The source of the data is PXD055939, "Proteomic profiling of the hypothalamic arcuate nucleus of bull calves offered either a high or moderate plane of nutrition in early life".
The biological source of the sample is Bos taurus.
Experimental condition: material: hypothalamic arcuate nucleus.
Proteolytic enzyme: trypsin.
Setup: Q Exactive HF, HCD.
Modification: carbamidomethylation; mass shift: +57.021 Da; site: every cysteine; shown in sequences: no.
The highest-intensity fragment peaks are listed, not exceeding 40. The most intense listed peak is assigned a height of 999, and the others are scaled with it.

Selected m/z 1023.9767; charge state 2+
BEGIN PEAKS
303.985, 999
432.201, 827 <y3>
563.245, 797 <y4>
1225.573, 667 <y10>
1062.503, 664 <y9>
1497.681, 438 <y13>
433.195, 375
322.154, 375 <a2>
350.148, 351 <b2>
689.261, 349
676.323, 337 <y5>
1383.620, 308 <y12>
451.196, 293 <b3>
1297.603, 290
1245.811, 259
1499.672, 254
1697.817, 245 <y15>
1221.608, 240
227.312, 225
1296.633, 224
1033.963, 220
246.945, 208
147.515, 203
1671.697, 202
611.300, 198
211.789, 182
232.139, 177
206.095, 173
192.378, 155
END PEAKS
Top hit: WYTVNSAYGDTIIMPCR 99%
Modified residues: only the fixed ones
Precursor error: +2.4 ppm
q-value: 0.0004
Source protein: CD166 antigen (ALCAM, Q9BH13)
Order taken from the database: W1-Y2, S6-A7, G9-I12, P15-R17